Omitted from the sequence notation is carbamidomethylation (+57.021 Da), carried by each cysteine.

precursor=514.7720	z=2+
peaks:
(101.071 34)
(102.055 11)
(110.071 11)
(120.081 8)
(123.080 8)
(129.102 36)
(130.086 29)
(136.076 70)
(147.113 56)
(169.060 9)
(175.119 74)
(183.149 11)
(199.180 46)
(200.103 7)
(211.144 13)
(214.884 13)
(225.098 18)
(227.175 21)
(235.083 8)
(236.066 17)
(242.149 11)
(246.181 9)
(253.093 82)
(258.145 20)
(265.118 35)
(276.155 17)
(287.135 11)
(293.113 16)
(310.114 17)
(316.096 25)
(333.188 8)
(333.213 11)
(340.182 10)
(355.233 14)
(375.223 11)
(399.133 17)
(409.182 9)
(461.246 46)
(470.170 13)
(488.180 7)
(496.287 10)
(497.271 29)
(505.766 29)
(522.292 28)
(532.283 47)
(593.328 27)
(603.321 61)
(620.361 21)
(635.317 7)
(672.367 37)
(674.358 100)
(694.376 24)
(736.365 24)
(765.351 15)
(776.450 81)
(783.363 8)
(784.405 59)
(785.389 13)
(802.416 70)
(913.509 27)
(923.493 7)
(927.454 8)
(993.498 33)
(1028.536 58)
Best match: DHGVSSLSVK
Match probability: 99%
Also possible: n/a
Formula: C43H73N13O16; Monoisotopic mass: 1027.5298 Da; Precursor mass error: -0.4 ppm; Backbone bonds with an ion: 7 of 9; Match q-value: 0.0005; Protein: TIP41-like protein (TIPRL, O75663); Precursor neutral mass: 1027.529 Da; Specificity: one end was not made by the enzyme
Labelled peaks: H immonium (110.071) | y1-H2O (129.102) | y1-NH3 (130.086) | y1 (147.113) | a2 (225.098) | b2-H2O (235.083) | y2 (246.181) | b2 (253.093) | b3 (310.114) | y3 (333.213) | b4 (409.182) | parent-H2O^2 (505.766) | y6 (620.361) | b8-H2O (765.351) | y8 (776.450) | b8 (783.363) | y9 (913.509) | parent (1028.536)

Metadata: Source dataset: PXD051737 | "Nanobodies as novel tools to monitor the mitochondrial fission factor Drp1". Derived from Homo sapiens. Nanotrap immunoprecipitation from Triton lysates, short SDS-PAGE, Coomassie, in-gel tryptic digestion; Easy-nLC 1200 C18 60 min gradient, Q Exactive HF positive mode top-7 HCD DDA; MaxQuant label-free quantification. The sample: strain: U2OS; material: cell lysate pull-down (bound fraction); extract: nanotrap immunoprecipitation. The proteins had been digested by trypsin. Spectra were acquired on Q Exactive HF. These are deconvoluted peaks, so an ion of higher charge, the precursor included, can appear at its 1+ m/z.